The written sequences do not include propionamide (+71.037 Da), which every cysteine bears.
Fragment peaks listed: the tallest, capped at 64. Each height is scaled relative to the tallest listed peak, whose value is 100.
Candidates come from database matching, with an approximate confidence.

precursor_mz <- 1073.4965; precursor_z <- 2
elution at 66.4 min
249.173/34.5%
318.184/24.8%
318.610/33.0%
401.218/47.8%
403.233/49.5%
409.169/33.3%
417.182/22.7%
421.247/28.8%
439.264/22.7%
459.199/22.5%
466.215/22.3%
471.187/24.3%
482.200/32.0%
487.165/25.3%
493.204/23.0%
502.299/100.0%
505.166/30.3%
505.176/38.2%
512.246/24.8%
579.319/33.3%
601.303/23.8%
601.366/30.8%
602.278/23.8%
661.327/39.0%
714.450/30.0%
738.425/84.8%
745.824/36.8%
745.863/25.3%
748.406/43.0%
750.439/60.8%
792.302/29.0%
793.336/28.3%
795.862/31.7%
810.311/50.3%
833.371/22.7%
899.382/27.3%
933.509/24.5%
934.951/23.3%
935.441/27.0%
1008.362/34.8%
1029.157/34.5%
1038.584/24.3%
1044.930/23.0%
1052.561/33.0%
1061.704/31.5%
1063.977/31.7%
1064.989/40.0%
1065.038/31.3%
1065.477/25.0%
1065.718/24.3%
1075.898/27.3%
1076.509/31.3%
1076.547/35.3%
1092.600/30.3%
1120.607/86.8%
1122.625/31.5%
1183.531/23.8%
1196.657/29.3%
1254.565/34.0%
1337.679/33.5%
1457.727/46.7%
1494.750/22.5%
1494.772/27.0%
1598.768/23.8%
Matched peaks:
- 403.233: y3+
- 487.165: b5-H2O+
- 502.299: y4+
- 505.176: b5+
- 601.366: y5+
- 738.425: y6+
- 792.302: b8-H2O+
- 810.311: b8+
- 934.951: y17-H2O++
- 935.441: y17-NH3++
- 1008.362: b10-H2O+
- 1064.989: precursor-NH3++
- 1120.607: y10+
- 1494.750: y14+
Proposed sequence: DSGACFSASEPDAVHVVLDR
Posterior probability: 90%
Other possibilities: n/a
Calculated monoisotopic mass: 2144.9797 Da
Bonds covered: 8 of 19
From protein: Glutamine amidotransferase-like class 1 domain-containing protein 1 (GATD1, Q8NB37)
Species: Homo sapiens
Measured neutral mass: 2144.978 Da
Order taken from the database: D1-C5, S7-A8, S9-E10, P11-V14, L18-R20

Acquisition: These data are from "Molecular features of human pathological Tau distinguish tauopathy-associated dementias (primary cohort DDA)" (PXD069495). Derived from Homo sapiens. The sample: material: cerebral cortex; clinical group: Alzheimer disease; extract: sarkosyl-insoluble fraction. Proteins were subjected to digestion with trypsin. Instrument used: timsTOF Pro.